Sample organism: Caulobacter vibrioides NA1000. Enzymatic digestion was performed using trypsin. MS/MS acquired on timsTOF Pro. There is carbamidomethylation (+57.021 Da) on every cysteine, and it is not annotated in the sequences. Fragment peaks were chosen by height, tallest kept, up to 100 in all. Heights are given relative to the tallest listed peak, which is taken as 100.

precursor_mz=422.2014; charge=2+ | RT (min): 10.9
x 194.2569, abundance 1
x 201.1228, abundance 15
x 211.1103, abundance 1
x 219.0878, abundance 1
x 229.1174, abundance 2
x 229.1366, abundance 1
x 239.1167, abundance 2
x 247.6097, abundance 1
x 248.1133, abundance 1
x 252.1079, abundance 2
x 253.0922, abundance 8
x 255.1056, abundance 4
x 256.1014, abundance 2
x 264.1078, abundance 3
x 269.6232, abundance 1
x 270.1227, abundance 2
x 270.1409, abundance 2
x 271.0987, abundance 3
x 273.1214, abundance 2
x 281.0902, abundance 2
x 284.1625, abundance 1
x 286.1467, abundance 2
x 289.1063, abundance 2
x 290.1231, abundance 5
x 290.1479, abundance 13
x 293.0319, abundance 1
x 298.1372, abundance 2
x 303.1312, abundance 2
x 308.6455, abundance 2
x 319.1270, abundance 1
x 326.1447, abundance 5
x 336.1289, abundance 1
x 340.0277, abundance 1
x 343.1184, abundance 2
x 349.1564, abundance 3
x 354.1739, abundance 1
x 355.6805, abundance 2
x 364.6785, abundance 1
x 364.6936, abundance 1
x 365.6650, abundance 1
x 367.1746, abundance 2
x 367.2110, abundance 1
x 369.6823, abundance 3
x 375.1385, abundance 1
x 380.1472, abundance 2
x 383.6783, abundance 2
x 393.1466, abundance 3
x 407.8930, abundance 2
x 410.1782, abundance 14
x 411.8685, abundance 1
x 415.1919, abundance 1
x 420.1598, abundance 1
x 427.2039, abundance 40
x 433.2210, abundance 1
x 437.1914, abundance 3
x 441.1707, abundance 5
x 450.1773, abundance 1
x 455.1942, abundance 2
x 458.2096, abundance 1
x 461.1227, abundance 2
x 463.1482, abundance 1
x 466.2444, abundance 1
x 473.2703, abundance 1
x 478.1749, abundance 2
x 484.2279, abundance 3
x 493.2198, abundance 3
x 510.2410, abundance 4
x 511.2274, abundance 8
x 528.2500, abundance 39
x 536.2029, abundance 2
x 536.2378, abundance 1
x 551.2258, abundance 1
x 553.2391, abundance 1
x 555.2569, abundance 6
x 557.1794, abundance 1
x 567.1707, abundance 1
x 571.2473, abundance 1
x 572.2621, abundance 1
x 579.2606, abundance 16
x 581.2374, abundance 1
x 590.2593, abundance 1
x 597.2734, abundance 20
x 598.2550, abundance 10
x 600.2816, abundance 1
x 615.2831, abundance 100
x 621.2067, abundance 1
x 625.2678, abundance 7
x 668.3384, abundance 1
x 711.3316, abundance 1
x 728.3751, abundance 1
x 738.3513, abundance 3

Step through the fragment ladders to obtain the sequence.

The neutral mass calculated from the precursor m/z 422.2014 and charge 2+ is 842.388 Da.

y series, C-terminal residue first, counted from water plus a proton (19.018):
y2 290.1479: +271.1301 = possibly D + R
y3 427.2039: +137.0560 = H
y4 528.2500: +101.0461 = T
y5 615.2831: +87.0331 = S
y6 728.3751: +113.0920 = L/I
Remaining mass between the last y ion and MH+: 115.02 = D

Partial sequence: DLSTH[271.1301 Da]. Each L may be isoleucine.

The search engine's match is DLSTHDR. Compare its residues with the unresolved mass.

271.1301 Da is DR, whose residues add up to 271.128.
Its calculated mass is 842.388 Da, and the precursor gives 842.388.

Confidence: almost certain
Ion assignments: 201.12 a2, 211.11 b2-H2O, 229.12 b2, 253.09 internal-HD, 273.12 y2-NH3, 290.15 y2, 298.14 b3-H2O, 326.14 b6-H2O^2, 355.68 y6-H2O^2, 364.69 y6^2, 410.18 y3-NH3, 427.20 y3, 441.17 internal-STHD, 510.24 y4-H2O, 511.23 y4-NH3, 528.25 y4, 536.24 b5-H2O, 597.27 y5-H2O, 598.26 y5-NH3, 615.28 y5, 711.33 y6-NH3, 728.38 y6